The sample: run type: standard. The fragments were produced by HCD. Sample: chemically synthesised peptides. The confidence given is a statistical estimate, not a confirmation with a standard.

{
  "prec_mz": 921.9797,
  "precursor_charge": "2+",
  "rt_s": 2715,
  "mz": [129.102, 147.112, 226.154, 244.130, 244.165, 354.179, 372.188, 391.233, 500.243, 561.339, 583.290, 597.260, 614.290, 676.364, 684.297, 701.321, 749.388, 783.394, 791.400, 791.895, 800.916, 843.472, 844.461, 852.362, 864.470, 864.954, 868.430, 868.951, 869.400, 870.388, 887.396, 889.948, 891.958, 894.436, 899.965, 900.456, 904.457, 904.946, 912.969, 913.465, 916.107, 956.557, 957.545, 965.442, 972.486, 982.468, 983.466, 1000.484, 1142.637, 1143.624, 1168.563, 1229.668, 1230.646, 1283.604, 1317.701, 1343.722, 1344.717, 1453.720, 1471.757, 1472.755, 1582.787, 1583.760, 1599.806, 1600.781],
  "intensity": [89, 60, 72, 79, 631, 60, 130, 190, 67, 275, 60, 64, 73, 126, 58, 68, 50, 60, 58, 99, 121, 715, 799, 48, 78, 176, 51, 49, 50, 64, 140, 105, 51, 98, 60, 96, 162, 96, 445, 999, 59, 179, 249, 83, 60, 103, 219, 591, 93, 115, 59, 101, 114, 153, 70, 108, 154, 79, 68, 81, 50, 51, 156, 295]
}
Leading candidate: DKQQNSWLPANGLFPK
Chance of being right: 99%
Other possibilities: none found
Molecular formula: C84H127N23O24
Calculated monoisotopic mass: 1841.9424 Da
Mass error: +1.3 ppm
Explained intensity: 64%
Cleavages seen: 13 of 15
Measured neutral mass: 1841.945 Da
Order taken from the database: P9-A10, G12-L13
Peak labels:
| m/z | ion |
|---|---|
| 129.102 | y1-H2O |
| 147.112 | y1 |
| 226.154 | y2-H2O |
| 244.130 | b2 |
| 244.165 | y2 |
| 354.179 | b3-H2O |
| 372.188 | b3 |
| 391.233 | y3 |
| 500.243 | b4 |
| 561.339 | y5 |
| 597.260 | b5-NH3 |
| 614.290 | b5 |
| 684.297 | b6-NH3 |
| 701.321 | b6 |
| 791.400 | b14-H2O²⁺ |
| 791.895 | b14-NH3²⁺ |
| 843.472 | y8 |
| 864.470 | y15²⁺ |
| 869.400 | b7-H2O |
| 887.396 | b7 |
| 912.969 | precursor-H2O²⁺ |
| 913.465 | precursor-NH3²⁺ |
| 956.557 | y9 |
| 972.486 | a8 |
| 982.468 | b8-H2O |
| 983.466 | b8-NH3 |
| 1000.484 | b8 |
| 1142.637 | y10 |
| 1168.563 | b10 |
| 1229.668 | y11 |
| 1343.722 | y12 |
| 1344.717 | y12 isotope |
| 1471.757 | y13 |
| 1472.755 | y13 isotope |
| 1599.806 | b14 |